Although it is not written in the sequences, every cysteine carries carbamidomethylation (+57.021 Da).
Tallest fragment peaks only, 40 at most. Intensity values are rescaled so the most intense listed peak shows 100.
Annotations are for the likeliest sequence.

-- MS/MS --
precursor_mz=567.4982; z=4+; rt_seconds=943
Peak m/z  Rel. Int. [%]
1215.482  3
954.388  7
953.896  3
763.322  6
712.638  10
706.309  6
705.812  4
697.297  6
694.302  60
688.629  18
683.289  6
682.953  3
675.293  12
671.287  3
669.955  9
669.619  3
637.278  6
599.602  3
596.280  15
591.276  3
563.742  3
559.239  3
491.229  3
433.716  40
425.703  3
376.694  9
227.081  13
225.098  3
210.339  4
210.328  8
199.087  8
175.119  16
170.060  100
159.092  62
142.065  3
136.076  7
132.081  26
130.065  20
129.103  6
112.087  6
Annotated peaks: y1 +R (175.12) | y5 (596.28) | y6^2 +R (376.69) | y7^2 +N (433.72) | y8^2 +N[+0.9840] (491.23) | y12^2 (705.81) | y13^2 +D (763.32) | y16^3 +NNR (637.28) | y17^3 +N (675.29) | y18^3 +G (694.30) | y12-17^2 (697.30) | b8-17 (954.39) | imm R-17 (112.09) | imm Y (136.08) | imm W (159.09)
Shortlist:
1. WGNNNRDNNNSN[+0.9840]NRGSYNR | 85%
2. WGNNNRDNNNSNN[+0.9840]RGSYNR | 5%
Mods: deamidation on N12 | Elemental formula: C88H131N37O35 | Precursor mass error: +1.3 ppm | Matched intensity: 49% | Taxon: Homo sapiens | Order not shown by the fragments: N4-R6, N8-S11, G15-N18

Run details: Species of origin: Homo sapiens. Experimental condition: material: T lymphocyte nuclei; extract: TiO2 phosphopeptide enrichment; silac mix: resting vs IL-2 stimulated 5 min. Proteins were digested with trypsin. Note that fragmentation was by HCD.